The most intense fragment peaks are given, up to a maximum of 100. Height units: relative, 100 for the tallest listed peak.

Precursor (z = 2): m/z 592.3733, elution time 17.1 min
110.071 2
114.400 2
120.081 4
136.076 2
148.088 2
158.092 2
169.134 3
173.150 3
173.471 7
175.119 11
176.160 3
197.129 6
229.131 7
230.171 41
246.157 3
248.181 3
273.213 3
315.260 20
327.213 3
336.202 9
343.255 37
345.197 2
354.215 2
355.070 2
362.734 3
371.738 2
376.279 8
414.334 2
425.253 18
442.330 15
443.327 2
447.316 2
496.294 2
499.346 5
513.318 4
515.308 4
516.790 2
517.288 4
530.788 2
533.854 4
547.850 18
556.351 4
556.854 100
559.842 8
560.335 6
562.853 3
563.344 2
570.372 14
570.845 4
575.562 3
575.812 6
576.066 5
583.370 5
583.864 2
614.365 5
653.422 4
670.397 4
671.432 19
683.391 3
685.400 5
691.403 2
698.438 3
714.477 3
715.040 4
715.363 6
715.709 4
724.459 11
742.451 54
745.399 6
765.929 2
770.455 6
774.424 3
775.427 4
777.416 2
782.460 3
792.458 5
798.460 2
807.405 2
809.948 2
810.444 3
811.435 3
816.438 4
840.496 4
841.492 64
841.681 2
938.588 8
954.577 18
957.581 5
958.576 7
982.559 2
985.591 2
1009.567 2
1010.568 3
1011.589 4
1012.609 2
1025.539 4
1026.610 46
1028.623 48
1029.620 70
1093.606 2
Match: [TMT6plex]-IVGATAPVRA [near certain]
Modifications: a TMT 6/10/11-plex tag on the N-terminus | Formula: C50[13C]4H95N14[15N]O14 | Theoretical neutral mass: 1182.7287 Da | Precursor error: +2.8 ppm | Bonds covered: 7 of 9 | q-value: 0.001 | From protein: pyruvate dehydrogenase (acetyl-transferring) (CHLRE_03g194200v5, A0A2K3DYL5) | Location: 361-370 | Observed mass: 1182.732 Da | Stretches of unproven order: A6-V8
Identified fragments: y2 +RA 246.157, y5 +APV 513.318, y6 +T 614.365, y7 +A 685.400, y9 +VG 841.492, b1 +[TMT6plex]-I 343.255, b2 +V 442.330, b3 +G 499.346, b5 +AT 671.432, b8 +APV 938.588, b9^2 +R 547.850, y2-NH3 229.131, y3-H2O 327.213, y4-NH3 425.253, y5-NH3 496.294, b5-H2O 653.422, b6-H2O 724.459, a1 315.260, a2 414.334, p-H2O^2 583.370, p-NH3^2 583.864, whole tag 230.171

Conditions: organism=Chlamydomonas reinhardtii. Proteins were digested with trypsin. Run on Orbitrap Fusion, fragmented with HCD.